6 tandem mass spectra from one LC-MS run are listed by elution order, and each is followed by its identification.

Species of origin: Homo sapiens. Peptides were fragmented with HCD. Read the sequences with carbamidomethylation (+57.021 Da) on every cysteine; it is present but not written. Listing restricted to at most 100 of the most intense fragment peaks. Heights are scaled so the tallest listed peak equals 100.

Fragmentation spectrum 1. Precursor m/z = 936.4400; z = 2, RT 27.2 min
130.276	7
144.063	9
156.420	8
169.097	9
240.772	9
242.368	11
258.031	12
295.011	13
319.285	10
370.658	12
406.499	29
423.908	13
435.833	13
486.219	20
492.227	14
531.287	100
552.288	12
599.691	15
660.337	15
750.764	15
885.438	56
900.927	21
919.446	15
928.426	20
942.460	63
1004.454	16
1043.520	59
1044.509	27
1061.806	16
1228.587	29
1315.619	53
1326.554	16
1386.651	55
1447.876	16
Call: APSTEASGQTGPQEPTSAR
Confidence: confident, 99%
Elemental formula: C75H122N24O32
Theoretical neutral mass: 1870.8657 Da
Explained intensity: 59%
Source protein: Alpha-taxilin (TXLNA, P40222)
Explained peaks:
ion	m/z
y5	531.287
y6	660.337
y8	885.438
y9	942.460
y10	1043.520
y12	1228.587
y13	1315.619
y14	1386.651
y18++	900.927
b2	169.097
b5	486.219

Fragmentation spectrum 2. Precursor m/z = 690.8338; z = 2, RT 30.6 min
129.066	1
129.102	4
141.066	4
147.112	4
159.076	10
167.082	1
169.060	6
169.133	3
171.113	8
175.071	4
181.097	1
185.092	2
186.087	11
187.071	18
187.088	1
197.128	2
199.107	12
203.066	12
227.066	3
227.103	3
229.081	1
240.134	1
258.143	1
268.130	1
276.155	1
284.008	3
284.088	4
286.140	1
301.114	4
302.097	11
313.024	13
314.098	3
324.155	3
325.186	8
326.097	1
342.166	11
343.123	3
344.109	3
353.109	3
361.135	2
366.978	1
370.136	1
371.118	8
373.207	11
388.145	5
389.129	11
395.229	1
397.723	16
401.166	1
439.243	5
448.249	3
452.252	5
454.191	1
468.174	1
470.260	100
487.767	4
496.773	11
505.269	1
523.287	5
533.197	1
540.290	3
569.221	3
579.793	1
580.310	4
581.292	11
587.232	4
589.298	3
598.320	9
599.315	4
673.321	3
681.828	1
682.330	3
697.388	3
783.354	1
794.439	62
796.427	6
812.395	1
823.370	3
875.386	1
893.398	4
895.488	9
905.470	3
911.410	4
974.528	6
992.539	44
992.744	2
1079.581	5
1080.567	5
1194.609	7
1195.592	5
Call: GQ(deam)DSPTPVQPPEK
Confidence: confident, 99%
Elemental formula: C59H93N15O23
Theoretical neutral mass: 1379.6569 Da
Explained intensity: 80%
Source protein: Beta-taxilin (TXLNB, Q8N3L3)
Explained peaks:
ion	m/z
y1	147.112
y2	276.155
y3	373.207
y4	470.260
y5	598.320
y6	697.388
y7	794.439
y7++	397.723
y8	895.488
y8++	448.249
y9	992.539
y9++	496.773
y10	1079.581
y10++	540.290
y11	1194.609
b2	187.071
b3	302.097
b4	389.129
b6	587.232
b8	783.354
b9	911.410
y1-H2O	129.102
y2-H2O	258.143
y4-H2O	452.252
y5-H2O	580.310
y5-NH3	581.292
y8-H2O++	439.243
y9-H2O	974.528
y9-H2O++	487.767
b2-H2O	169.060
b3-H2O	284.088
b4-H2O	371.118
b5-H2O	468.174
b6-H2O	569.221
b9-H2O	893.398
a2	159.076
a4	361.135
p-H2O++	681.828
internal-SP-H2O	167.082
internal-PV-CO	169.133
internal-PT-CO	171.113
internal-DS-CO	175.071
internal-PT-H2O	181.097
internal-SP	185.092
internal-PV	197.128
internal-PT	199.107
internal-DS	203.066
internal-PE	227.103
internal-SPT-H2O	268.130
internal-SPT	286.140
internal-PPE	324.155
internal-PVQ	325.186
internal-PTPV	395.229
internal-DSPT	401.166
internal-PTPVQ	523.287

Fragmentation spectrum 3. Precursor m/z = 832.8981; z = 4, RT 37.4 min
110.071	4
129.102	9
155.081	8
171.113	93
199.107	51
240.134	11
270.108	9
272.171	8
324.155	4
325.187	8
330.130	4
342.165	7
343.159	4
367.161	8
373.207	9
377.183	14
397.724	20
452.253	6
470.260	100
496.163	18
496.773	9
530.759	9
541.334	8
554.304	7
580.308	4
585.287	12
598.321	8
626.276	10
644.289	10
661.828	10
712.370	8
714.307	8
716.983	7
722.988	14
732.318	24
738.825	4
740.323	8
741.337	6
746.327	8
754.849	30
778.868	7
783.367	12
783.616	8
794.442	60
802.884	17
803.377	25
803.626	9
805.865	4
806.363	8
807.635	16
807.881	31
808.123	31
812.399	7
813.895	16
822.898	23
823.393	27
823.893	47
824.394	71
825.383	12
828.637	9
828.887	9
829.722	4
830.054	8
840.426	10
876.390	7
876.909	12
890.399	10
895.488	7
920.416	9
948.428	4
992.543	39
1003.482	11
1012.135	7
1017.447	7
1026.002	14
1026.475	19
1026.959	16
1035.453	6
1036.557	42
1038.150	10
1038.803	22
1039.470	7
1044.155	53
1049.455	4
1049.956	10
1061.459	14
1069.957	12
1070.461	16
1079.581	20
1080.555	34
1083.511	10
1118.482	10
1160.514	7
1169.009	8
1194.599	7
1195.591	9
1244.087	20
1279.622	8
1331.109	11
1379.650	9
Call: TPPGDSSSLPSHN(deam)GLEKEDGQDSPTPVQPPEK
Confidence: probable, 85%
Elemental formula: C140H218N38O56
Theoretical neutral mass: 3327.5379 Da
Explained intensity: 47%
Source protein: Beta-taxilin (TXLNB, Q8N3L3)
Explained peaks:
ion	m/z
y3	373.207
y4	470.260
y5	598.321
y7	794.442
y7++	397.724
y8	895.488
y9	992.543
y9++	496.773
y10	1079.581
y11	1194.599
y12++	661.828
y19++	1026.002
y20++	1083.511
y23++	1244.087
y23+++	829.722
y30+++	1044.155
y30++++	783.367
y31++++	807.635
b2	199.107
b11	1026.475
b23++	1169.009
y1-H2O	129.102
y4-H2O	452.253
y5-H2O	580.308
y15-H2O++	803.377
a2	171.113
p-NH3++++	828.637
internal-PG	155.081
internal-PGD	270.108
internal-PPE	324.155
internal-PVQ	325.187
internal-PPGD	367.161
H immonium	110.071
y30++++ isotope	783.616
y31++++ isotope	807.881
p-NH3++++ isotope	828.887
y23+++ isotope	830.054

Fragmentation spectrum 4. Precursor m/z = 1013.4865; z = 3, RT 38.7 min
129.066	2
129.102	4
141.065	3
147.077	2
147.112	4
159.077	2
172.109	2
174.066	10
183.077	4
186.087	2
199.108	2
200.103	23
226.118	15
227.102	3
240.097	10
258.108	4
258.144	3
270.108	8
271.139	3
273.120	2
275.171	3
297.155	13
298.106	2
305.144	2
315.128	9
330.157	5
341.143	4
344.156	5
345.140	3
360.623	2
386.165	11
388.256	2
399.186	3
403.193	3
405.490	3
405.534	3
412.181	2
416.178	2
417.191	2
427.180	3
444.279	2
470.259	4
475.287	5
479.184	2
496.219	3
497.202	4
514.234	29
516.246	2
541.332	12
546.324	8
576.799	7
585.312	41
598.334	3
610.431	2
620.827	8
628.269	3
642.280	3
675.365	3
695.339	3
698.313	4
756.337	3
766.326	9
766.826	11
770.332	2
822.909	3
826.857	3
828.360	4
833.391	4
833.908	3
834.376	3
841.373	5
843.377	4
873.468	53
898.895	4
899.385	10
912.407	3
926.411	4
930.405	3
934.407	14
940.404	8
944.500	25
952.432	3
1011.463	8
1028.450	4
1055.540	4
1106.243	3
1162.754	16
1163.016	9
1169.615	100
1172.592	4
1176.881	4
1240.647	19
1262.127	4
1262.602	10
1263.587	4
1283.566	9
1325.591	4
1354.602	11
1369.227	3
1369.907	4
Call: AQADQASWK(carb)PEAEASGQAPQAPTEASLQK
Confidence: confident, 99%
Elemental formula: C128H200N38O48
Theoretical neutral mass: 3037.4377 Da
Explained intensity: 57%
Source protein: Beta-taxilin (TXLNB, Q8N3L3)
Explained peaks:
ion	m/z
y1	147.112
y2	275.171
y3	388.256
y4	475.287
y5	546.324
y6	675.365
y8	873.468
y9	944.500
y11	1169.615
y11++	585.312
y12	1240.647
y12++	620.827
b2	200.103
b3	271.139
b4	386.165
y1-H2O	129.102
y2-NH3	258.144
y10-NH3	1055.540
y11-NH3++	576.799
b2-NH3	183.077
b5-H2O	496.219
b5-NH3	497.202
b9-H2O	1011.463
b16-H2O++	826.857
b18-H2O++	926.411
a2	172.109
internal-AS-H2O	141.065
internal-AS	159.077
internal-GQ	186.087
internal-PT	199.108
internal-PQ	226.118
internal-PE	227.102
internal-SGQ	273.120
internal-QAP	297.155
internal-QAD	315.128
internal-ASGQ	344.156
internal-EASG	345.140
internal-APTE	399.186
internal-PEAE	427.180

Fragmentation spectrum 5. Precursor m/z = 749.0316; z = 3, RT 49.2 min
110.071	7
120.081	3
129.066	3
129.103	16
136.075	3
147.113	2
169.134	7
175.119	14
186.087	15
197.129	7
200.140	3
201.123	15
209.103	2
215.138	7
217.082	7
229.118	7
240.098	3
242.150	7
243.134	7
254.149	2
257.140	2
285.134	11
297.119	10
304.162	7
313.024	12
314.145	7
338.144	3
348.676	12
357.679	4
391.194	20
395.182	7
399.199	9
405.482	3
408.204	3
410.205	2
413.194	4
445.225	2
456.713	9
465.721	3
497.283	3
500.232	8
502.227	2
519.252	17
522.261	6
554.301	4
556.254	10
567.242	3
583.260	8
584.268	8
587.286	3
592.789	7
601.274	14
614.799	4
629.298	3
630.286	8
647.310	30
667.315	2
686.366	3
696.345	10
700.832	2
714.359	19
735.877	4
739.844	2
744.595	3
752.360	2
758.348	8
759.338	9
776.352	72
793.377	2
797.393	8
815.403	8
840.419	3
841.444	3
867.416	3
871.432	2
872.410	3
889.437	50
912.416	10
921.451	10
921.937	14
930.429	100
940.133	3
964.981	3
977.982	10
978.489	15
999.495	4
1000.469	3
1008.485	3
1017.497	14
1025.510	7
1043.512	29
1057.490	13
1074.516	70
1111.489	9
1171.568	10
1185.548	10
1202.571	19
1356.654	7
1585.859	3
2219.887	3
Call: HFQSTLTDIQGQIEQQSER
Confidence: confident, 99%
Elemental formula: C94H149N29O35
Theoretical neutral mass: 2244.0771 Da
Explained intensity: 78%
Source protein: Beta-taxilin (TXLNB, Q8N3L3)
Explained peaks:
ion	m/z
y1	175.119
y2	304.162
y3	391.194
y4	519.252
y5	647.310
y6	776.352
y7	889.437
y7++	445.225
y8	1017.497
y9	1074.516
y10	1202.571
b2	285.134
b3	413.194
b5	601.274
b6	714.359
b6++	357.679
b7	815.403
b7++	408.204
b8	930.429
b8++	465.721
b9	1043.512
b9++	522.261
b10	1171.568
b11++	614.799
b12	1356.654
y4-NH3	502.227
y5-H2O	629.298
y5-NH3	630.286
y6-H2O	758.348
y7-H2O	871.432
y7-NH3	872.410
y8-H2O	999.495
y8-NH3	1000.469
y9-NH3	1057.490
y10-NH3	1185.548
y10-H2O++	592.789
b3-H2O	395.182
b5-H2O	583.260
b6-H2O	696.345
b6-H2O++	348.676
b7-H2O	797.393
b7-H2O++	399.199
b8-H2O	912.416
b8-H2O++	456.713
b9-H2O	1025.510
a2	257.140
a6	686.366
internal-QG	186.087
internal-TL-H2O	197.129
internal-DI-CO	201.123
internal-TL	215.138
internal-TD	217.082
internal-DI	229.118
internal-IQ	242.150
internal-IE	243.134
internal-QGQ	314.145
H immonium	110.071
F immonium	120.081

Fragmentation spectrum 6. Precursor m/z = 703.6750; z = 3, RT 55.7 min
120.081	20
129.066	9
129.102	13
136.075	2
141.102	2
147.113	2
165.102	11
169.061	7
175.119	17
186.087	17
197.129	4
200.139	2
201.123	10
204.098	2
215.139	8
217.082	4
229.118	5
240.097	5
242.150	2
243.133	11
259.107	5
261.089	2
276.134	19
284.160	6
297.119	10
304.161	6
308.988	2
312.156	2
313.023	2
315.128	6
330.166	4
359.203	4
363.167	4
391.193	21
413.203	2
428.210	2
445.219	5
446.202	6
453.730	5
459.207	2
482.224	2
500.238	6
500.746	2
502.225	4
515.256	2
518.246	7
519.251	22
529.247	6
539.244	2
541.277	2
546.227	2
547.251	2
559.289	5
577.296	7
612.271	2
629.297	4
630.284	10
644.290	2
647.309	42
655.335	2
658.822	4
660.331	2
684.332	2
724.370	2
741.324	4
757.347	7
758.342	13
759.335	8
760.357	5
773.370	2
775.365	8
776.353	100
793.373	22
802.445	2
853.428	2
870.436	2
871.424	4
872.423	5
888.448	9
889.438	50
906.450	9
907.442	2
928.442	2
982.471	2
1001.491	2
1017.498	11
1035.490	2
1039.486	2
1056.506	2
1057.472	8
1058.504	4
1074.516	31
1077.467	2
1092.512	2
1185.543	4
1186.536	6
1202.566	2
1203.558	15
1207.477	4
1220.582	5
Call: FQSTLTDIQ(deam)GQIEQQSER
Confidence: confident, 99%
Elemental formula: C88H141N25O35
Theoretical neutral mass: 2108.0022 Da
Explained intensity: 77%
Source protein: Beta-taxilin (TXLNB, Q8N3L3)
Explained peaks:
ion	m/z
y1	175.119
y2	304.161
y3	391.193
y4	519.251
y5	647.309
y6	776.353
y7	889.438
y7++	445.219
y8	1017.498
y9	1074.516
y10	1203.558
y11++	658.822
b2	276.134
b3	363.167
b5	577.296
b7	793.373
b8	906.450
b9	1035.490
b10	1092.512
b11	1220.582
y4-NH3	502.225
y5-H2O	629.297
y5-NH3	630.284
y6-H2O	758.342
y6-NH3	759.335
y7-H2O	871.424
y9-H2O	1056.506
y9-NH3++	529.247
y10-H2O	1185.543
y10-NH3	1186.536
b2-NH3	259.107
b4-H2O	446.202
b5-H2O	559.289
b6-H2O	660.331
b7-H2O	775.365
b8-H2O	888.448
b11-H2O	1202.566
internal-GQ	186.087
internal-TL-H2O	197.129
internal-DI-CO	201.123
internal-TL	215.139
internal-TD	217.082
internal-DI	229.118
internal-QI	242.150
internal-IQ(deam)	243.133
internal-LTD-H2O	312.156
internal-Q(deam)GQ	315.128
internal-LTD	330.166
internal-IQ(deam)GQ	428.210
internal-TDIQ(deam)	459.207
F immonium	120.081